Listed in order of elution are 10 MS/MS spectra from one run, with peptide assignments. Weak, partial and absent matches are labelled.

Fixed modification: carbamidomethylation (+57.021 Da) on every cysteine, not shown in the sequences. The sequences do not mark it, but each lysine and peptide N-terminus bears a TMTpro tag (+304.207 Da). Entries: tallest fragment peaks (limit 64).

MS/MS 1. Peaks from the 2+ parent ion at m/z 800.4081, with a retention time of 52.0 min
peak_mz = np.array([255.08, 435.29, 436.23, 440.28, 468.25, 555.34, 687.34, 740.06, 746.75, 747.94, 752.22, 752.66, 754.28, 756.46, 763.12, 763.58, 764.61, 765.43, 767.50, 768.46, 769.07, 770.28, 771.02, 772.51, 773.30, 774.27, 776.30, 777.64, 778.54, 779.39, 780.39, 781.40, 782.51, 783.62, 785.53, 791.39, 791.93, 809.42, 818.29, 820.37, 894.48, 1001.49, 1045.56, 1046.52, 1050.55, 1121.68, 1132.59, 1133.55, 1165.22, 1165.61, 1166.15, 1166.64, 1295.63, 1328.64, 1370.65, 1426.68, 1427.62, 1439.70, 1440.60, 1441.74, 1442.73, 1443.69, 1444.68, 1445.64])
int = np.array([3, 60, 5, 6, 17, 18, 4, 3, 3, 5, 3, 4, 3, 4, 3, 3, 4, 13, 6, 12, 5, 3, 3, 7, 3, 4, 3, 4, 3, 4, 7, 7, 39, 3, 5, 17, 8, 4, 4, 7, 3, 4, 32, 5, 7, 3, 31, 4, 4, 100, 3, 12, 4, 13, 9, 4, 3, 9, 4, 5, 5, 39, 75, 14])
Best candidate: YSPQGGGVDYPR (99%)
Modifications: only the fixed ones; Elemental formula: C65[13C]7H107N17[15N]2O22; Bond coverage: 7 of 11; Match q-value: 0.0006
What each peak is:
255.08	y2-NH3
435.29	y3
436.23	y3 13C
440.28	a1
468.25	b1
555.34	b2
780.39	b4
791.39	prec-H2O^2+
809.42	a5
894.48	b6
1045.56	y10
1046.52	y10 13C
1050.55	b8
1132.59	y11
1133.55	y11 13C
1165.61	b9
1328.64	b10

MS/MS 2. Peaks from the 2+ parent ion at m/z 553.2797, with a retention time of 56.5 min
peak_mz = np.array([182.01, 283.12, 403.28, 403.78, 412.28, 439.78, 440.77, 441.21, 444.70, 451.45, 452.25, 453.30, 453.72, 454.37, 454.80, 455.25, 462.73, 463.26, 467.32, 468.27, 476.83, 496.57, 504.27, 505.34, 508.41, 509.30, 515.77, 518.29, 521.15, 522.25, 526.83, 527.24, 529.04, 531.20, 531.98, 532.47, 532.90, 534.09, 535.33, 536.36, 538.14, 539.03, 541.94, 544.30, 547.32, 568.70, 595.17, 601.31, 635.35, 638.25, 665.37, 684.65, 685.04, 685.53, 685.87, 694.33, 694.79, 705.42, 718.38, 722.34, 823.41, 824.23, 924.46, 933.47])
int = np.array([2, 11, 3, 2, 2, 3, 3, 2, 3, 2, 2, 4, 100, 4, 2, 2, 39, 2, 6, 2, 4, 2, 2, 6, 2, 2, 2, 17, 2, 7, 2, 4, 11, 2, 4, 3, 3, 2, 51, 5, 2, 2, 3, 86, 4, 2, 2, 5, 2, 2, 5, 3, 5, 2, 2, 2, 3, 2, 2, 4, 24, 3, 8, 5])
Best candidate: SICGTTY (95%)
Modifications: only the fixed ones; Elemental formula: C41[13C]7H77N9[15N]2O16S; Bond coverage: 5 of 6; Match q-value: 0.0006
What each peak is:
182.01	y1
283.12	y2
441.21	y4
505.34	b2
544.30	prec-H2O^2+
601.31	y5
665.37	b3
722.34	b4
823.41	b5
824.23	b5 13C
924.46	b6

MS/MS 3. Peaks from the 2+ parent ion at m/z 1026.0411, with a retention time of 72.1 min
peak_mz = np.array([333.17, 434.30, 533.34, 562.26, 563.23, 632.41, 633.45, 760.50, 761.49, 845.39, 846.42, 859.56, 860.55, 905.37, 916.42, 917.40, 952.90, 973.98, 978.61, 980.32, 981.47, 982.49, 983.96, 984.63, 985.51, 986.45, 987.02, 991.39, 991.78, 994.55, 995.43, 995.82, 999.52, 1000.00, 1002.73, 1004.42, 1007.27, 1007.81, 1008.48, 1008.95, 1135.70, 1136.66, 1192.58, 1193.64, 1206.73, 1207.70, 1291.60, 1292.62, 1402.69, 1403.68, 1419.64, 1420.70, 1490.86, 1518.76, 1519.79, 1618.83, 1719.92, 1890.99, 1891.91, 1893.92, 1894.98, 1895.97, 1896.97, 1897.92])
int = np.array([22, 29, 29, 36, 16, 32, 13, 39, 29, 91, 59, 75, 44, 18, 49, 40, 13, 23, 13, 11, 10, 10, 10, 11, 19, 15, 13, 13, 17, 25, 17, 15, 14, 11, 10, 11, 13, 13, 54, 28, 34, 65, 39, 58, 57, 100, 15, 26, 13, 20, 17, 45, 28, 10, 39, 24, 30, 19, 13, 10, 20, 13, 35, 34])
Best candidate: EVVQVYLAPADNDGTR (99%)
Modifications: only the fixed ones; Elemental formula: C83[13C]7H144N22[15N]2O30; Bond coverage: 9 of 15; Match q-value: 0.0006
What each peak is:
333.17	y3
434.30	b1
533.34	b2
562.26	y5
563.23	y5 13C
632.41	b3
633.45	b3 13C
760.50	b4
845.39	y8
846.42	y8 13C
859.56	b5
860.55	b5 13C
916.42	y9
994.55	a6
1135.70	b7
1192.58	y11
1206.73	b8
1291.60	y12
1402.69	y13-NH3
1419.64	y13
1518.76	y14

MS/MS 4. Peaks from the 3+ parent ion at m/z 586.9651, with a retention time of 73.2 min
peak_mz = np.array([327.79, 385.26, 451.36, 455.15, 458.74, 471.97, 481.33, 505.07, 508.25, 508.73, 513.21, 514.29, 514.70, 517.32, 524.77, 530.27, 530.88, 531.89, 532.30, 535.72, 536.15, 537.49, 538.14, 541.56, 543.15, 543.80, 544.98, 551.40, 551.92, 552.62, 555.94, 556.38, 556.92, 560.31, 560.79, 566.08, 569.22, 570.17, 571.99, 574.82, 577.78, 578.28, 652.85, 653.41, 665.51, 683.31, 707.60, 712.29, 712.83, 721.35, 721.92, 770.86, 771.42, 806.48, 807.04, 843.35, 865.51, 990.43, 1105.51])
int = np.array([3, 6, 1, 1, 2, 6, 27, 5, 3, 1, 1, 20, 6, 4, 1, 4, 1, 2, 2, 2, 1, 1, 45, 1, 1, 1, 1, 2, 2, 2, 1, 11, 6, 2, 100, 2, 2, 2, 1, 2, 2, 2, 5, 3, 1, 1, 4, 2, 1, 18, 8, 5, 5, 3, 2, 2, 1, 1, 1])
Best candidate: LVHDFCLDHVAE (90%)
Modifications: only the fixed ones; Elemental formula: C72[13C]7H120N18[15N]2O23S; Bond coverage: 7 of 11; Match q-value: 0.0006
What each peak is:
327.79	b3^2+
385.26	b4^2+
481.33	b9^3+
514.29	b10^3+
517.32	b2
538.14	b11^3+
652.85	b8^2+
721.35	b9^2+
770.86	b10^2+
806.48	b11^2+

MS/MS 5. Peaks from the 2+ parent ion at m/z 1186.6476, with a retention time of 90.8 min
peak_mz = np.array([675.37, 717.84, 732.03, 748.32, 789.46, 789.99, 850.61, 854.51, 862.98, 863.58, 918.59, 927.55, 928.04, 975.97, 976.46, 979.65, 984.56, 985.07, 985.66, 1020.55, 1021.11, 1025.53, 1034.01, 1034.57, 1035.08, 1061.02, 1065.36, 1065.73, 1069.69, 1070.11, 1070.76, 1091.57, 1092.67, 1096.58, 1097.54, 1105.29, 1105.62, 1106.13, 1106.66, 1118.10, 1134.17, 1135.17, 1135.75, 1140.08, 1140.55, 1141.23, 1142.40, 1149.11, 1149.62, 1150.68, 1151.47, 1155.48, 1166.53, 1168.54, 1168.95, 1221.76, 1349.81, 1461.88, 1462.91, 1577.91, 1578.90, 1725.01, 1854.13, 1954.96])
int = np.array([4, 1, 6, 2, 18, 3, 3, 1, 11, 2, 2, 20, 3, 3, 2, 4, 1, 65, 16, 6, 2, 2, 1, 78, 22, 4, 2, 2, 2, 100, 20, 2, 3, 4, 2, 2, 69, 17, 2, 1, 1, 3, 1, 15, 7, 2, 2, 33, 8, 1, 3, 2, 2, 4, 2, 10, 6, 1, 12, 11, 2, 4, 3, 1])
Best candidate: LKELEQIDFEDVAASG (99%)
Modifications: only the fixed ones; Elemental formula: C93[13C]14H172N20[15N]4O35; Bond coverage: 14 of 15; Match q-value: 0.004
What each peak is:
789.46	b8^2+
850.61	b2
862.98	b9^2+
927.55	b10^2+
979.65	b3
985.07	b11^2+
1034.57	b12^2+
1070.11	b13^2+
1092.67	b4
1105.62	b14^2+
1140.08	b15-H2O^2+
1149.11	b15^2+
1151.47	y11
1221.76	b5
1349.81	b6
1462.91	b7
1577.91	b8
1578.90	b8 13C
1725.01	b9
1854.13	b10

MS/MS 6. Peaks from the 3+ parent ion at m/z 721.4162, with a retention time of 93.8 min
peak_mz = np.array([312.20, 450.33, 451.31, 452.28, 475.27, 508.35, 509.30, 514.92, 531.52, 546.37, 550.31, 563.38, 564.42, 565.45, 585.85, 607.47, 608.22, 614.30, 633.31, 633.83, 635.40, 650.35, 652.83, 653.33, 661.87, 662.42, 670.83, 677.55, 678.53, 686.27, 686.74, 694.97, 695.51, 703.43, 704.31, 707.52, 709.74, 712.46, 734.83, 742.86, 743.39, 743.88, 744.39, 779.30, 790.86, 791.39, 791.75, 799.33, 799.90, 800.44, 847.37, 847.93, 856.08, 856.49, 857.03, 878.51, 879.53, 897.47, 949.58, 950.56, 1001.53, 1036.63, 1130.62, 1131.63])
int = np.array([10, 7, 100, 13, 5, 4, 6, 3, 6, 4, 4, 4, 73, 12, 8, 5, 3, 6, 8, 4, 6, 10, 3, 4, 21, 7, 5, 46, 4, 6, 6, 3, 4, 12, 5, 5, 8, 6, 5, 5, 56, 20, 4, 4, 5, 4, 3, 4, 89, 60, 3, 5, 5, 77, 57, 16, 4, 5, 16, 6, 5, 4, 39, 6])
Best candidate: FVVEVASNDGYLLK (99%)
Modifications: only the fixed ones; Elemental formula: C88[13C]14H162N18[15N]4O28; Bond coverage: 10 of 13; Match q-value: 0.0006
What each peak is:
451.31	y1
546.37	y2-H2O
564.42	y2
565.45	y2 13C
607.47	y8^2+
650.35	b3
661.87	b10^2+
677.55	y3
678.53	y3 13C
743.39	b11^2+
799.90	b12^2+
856.08	y13^2+
878.51	b5
897.47	y5
949.58	b6
950.56	b6 13C
1036.63	b7

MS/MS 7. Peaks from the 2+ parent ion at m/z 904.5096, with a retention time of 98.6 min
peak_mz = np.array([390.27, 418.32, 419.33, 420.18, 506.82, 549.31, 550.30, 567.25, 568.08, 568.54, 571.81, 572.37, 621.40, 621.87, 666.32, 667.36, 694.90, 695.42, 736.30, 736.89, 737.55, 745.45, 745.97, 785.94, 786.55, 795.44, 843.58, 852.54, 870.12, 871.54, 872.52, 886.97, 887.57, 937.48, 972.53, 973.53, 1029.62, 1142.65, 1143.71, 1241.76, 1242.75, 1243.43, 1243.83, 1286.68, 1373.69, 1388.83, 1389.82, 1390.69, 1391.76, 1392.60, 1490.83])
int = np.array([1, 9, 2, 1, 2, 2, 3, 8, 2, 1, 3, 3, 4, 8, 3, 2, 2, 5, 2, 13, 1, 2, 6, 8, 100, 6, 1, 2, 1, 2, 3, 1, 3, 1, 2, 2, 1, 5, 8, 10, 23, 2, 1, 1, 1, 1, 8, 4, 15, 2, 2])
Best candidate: IPQEVTGLVFTVNS (90%)
Modifications: only the fixed ones; Elemental formula: C76[13C]7H135N17[15N]2O25; Bond coverage: 6 of 13; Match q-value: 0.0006
What each peak is:
390.27	a1
418.32	b1
419.33	b1 13C
550.30	y5-NH3
567.25	y5
568.08	y5 13C
666.32	y6
871.54	b5
972.53	b6
1142.65	b8
1241.76	b9
1388.83	b10

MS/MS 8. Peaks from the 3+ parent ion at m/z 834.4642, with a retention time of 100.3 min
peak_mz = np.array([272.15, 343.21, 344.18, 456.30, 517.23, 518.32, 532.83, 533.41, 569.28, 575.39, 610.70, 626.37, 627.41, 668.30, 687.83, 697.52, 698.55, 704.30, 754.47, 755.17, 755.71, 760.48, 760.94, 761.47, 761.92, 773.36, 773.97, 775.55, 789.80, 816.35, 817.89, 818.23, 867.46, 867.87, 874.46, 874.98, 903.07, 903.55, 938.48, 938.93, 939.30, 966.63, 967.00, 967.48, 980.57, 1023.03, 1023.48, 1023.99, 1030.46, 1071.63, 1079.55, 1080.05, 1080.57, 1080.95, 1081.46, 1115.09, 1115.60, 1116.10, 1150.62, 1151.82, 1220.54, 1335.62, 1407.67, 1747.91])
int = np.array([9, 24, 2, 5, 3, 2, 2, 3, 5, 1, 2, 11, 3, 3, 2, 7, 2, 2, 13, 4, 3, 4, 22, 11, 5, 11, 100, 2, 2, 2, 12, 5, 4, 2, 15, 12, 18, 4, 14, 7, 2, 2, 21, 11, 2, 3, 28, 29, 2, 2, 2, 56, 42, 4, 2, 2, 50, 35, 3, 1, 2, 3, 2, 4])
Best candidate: TLGQTSQEADWLIGAGLLAPR (90%)
Modifications: only the fixed ones; Elemental formula: C105[13C]7H182N28[15N]2O34; Bond coverage: 11 of 20; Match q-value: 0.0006
What each peak is:
272.15	y2
343.21	y3
456.30	y4
569.28	y5
626.37	y6
627.41	y6 13C
697.52	y7
698.55	y7 13C
754.47	y8
761.47	b11^2+
817.89	b12^2+
867.46	y9
874.46	b6-H2O or b13^2+
903.07	b14^2+
938.48	b15^2+
967.00	b16^2+
980.57	y10
1023.99	b17^2+
1080.05	b18^2+
1115.60	b19^2+
1220.54	b9
1335.62	b10
1747.91	b13

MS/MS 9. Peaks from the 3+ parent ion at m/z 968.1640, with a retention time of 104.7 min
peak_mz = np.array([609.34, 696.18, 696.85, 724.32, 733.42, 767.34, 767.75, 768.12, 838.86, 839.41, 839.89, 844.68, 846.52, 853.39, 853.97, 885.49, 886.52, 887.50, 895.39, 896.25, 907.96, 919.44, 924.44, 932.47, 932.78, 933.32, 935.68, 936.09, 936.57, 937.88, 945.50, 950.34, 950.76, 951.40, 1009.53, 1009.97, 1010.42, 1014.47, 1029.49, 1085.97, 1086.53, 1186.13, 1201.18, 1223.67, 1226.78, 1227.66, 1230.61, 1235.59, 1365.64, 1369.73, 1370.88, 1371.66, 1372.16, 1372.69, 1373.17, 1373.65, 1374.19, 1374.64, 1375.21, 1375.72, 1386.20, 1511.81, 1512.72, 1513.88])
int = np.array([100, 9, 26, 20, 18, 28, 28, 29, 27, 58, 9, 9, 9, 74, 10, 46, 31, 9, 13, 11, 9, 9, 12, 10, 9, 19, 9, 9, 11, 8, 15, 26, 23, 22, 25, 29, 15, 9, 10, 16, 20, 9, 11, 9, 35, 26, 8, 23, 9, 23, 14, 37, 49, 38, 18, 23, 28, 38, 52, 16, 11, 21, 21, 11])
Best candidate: EVAEIGGFFDGLDLVEPGVEQVTR, carrying a sodium ion in place of a proton (+21.982 Da) at an undetermined site (40%)
What each peak is:
733.42	b4
767.75	y14^2+
839.41	b13^2+
846.52	b5
885.49	y8
886.52	y8 13C
895.39	b14^2+
1009.53	b16^2+
1014.47	y9
1029.49	y19^2+
1086.53	b18^2+
1226.78	y11
1227.66	y11 13C
1235.59	y23^2+
1369.73	b10
1370.88	b10 13C

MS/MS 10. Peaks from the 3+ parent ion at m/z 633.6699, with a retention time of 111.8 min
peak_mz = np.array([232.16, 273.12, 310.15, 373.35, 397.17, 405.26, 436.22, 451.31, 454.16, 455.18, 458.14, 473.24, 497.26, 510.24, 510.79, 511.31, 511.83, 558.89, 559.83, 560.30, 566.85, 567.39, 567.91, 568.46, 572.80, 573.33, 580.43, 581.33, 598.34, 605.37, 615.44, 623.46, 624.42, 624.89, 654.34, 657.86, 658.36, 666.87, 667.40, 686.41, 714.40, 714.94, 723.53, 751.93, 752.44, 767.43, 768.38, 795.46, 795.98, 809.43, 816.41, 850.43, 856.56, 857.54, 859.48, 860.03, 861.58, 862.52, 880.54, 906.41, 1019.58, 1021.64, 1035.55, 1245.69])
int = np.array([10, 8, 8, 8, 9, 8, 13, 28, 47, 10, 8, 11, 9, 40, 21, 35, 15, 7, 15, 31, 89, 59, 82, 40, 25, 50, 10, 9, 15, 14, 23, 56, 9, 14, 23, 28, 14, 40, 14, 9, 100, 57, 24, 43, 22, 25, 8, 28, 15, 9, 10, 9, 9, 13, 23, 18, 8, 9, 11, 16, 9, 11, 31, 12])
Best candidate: DEIEDILISLGSQY (90%)
Modifications: only the fixed ones; Elemental formula: C78[13C]7H136N16[15N]2O30; Bond coverage: 9 of 13; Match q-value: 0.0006
What each peak is:
310.15	y2
397.17	y3
436.22	y4-H2O
454.16	y4
455.18	y4 13C
566.85	b7^2+
567.39	y5
623.46	b8^2+
654.34	y6
657.86	b9-H2O^2+
666.87	b9^2+
714.40	b10-H2O^2+
723.53	b10^2+
751.93	b11^2+
767.43	y7
768.38	y7 13C
795.46	b12^2+
859.48	b13^2+
880.54	y8
906.41	b5
1019.58	b6
1245.69	b8

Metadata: The sample derives from Streptomyces formicae. Conditions of this sample: material: whole-cell biomass; medium: SFM agar; time: 5 days growth. The protein sample was treated with trypsin for digestion. Mass spectrometer Orbitrap Eclipse, fragmentation CID. Expect fragment mass errors of up to 0.5 m/z.